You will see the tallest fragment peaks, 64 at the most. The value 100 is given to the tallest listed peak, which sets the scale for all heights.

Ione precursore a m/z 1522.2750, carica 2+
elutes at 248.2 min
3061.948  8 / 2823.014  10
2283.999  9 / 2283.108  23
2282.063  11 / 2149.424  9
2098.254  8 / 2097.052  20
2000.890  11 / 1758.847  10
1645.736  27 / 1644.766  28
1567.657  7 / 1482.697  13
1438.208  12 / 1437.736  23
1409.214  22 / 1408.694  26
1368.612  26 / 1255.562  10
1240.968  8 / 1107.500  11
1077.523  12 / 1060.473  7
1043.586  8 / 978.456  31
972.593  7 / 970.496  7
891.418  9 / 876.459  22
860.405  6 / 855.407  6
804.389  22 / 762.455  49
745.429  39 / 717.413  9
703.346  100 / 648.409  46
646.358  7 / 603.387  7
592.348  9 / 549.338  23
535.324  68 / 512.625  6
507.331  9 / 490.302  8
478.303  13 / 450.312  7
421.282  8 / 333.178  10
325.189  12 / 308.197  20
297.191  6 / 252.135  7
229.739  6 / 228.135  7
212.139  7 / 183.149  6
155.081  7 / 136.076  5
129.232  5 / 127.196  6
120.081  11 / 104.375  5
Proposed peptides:
1. VAGPPILNPIANEIYLNFESSTPC[Carbamidomethyl]LADK (99%)
Precursor mass error: -0.6 ppm
Bonds covered: 15 of 27
Source protein: Cation-independent mannose-6-phosphate receptor (IGF2R, P11717)
Protein positions: 1727-1754
Taxon: Homo sapiens
Residues the ladder does not order: V1-G3, P5-I6, P9-I10, N12-I14, Y15-L16, N17-F18, P23-L25, A26-K28
Annotation: 120.08 -> immonium F, 136.08 -> immonium Y, 155.08 -> int. GP, 228.14 -> b3, 252.14 -> int. GPP, 297.19 -> a4, 308.20 -> int. PPI, 325.19 -> b4, 333.18 -> y3, 421.28 -> int. PPIL, 507.33 -> a6, 535.32 -> b6, 648.41 -> b7, 703.35 -> y6, 745.43 -> b8-NH3, 762.46 -> b8, 804.39 -> y7, 891.42 -> y8, 972.59 -> b10, 978.46 -> y9, 1107.50 -> y10, 1368.61 -> y12, 1408.69 -> y25++, 1644.77 -> y14, 2000.89 -> y17, 2282.06 -> y20

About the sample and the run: The biological material was derived from Homo sapiens. Sample conditions: material: cell line; strain: A2780CP70. Peptides were generated by digestion with trypsin. Note that fragmentation was by HCD.